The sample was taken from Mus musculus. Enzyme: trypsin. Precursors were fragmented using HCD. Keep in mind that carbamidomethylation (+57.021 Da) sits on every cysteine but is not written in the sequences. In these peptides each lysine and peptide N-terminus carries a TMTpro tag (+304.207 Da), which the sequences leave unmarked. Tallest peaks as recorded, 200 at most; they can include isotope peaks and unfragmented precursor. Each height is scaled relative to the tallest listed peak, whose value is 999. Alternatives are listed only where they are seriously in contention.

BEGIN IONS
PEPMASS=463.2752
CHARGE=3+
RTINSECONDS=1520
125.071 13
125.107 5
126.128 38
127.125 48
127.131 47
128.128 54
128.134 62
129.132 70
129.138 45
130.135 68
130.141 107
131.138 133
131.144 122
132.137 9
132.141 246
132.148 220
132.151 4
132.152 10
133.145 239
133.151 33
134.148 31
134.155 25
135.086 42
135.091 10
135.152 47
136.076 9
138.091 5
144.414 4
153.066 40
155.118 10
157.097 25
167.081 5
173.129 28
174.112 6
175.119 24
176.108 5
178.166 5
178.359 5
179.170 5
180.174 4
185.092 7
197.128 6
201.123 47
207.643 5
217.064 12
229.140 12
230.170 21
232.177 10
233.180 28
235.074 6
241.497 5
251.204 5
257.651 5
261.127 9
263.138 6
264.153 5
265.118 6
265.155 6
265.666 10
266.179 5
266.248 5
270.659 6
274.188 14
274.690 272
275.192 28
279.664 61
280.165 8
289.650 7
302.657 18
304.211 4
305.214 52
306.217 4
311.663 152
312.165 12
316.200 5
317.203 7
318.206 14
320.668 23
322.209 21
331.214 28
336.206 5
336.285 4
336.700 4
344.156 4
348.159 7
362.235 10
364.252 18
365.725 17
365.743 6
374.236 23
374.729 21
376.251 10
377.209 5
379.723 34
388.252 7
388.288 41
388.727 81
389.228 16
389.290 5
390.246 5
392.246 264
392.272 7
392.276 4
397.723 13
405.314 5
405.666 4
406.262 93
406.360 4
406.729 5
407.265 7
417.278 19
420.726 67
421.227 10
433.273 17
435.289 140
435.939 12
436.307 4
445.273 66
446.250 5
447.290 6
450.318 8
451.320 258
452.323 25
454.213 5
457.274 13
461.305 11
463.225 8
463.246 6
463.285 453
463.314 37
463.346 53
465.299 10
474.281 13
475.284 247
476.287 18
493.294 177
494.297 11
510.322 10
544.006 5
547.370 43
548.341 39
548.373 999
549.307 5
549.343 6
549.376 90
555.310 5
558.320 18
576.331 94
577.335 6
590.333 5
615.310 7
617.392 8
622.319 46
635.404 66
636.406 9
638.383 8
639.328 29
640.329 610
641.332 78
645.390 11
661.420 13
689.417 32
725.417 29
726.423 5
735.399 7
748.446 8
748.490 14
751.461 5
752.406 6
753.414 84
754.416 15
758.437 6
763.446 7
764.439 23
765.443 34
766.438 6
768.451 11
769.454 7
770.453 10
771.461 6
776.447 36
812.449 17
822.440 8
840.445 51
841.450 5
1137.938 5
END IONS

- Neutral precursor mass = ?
  Mass (neutral) 1386.804 Da, computed as (m/z − 1.00728) × 3.

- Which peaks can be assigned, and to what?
  451.320 y1 +K, 548.373 y2 +P, 274.690 y2^2, 635.404 y3 +S, 318.206 y3^2, 748.490 y4 +L, 406.262 b1 +T, 493.294 b2 +S, 640.329 b3 +M(ox), 753.414 b4 +L, 840.445 b5 +S, 266.179 y2-NH3^2, 617.392 y3-H2O, 365.743 y4-H2O^2, 475.284 b2-H2O, 576.331 b3-CH4SO, 622.319 b3-H2O, 689.417 b4-CH4SO, 735.399 b4-H2O, 776.447 b5-CH4SO, 822.440 b5-H2O, 465.299 a2, 725.417 a4, 812.449 a5, 457.274 prec-H2O^3, 157.097 int. SP-CO, 167.081 int. SP-H2O, 173.129 int. LS-CO, 185.092 int. SP, 201.123 int. LS, 217.064 int. SM(ox)-H2O, 235.074 int. SM(ox), 261.127 int. M(ox)L, 348.159 int. SM(ox)L, 305.214 intact tag, 126.128 tag reporter, 127.125 tag reporter, 127.131 tag reporter, 128.128 tag reporter, 128.134 tag reporter, 129.132 tag reporter, 129.138 tag reporter, 130.135 tag reporter, 130.141 tag reporter, 131.138 tag reporter, 131.144 tag reporter, 132.137 tag reporter, 132.141 tag reporter, 132.148 tag reporter, 132.151 tag reporter, 132.152 tag reporter, 133.145 tag reporter, 133.151 tag reporter, 134.148 tag reporter, 134.155 tag reporter, 135.152 tag reporter, 275.192 y2^2+i, 306.217 intact tag+i, 407.265 b1+i, 452.323 y1+i, 476.287 b2-H2O+i, 494.297 b2+i, 549.376 y2+i, 577.335 b3-CH4SO+i, 636.406 y3+i, 641.332 b3+i, 726.423 a4+i, 754.416 b4+i, 841.450 b5+i

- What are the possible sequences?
  TSM(ox)LSPK
Probability: 0.99
Other contenders: none close

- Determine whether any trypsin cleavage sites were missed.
  Count: 0.

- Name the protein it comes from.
  Vacuolar protein sorting-associated protein 35 (Vps35, Q9EQH3), residues 55 to 61.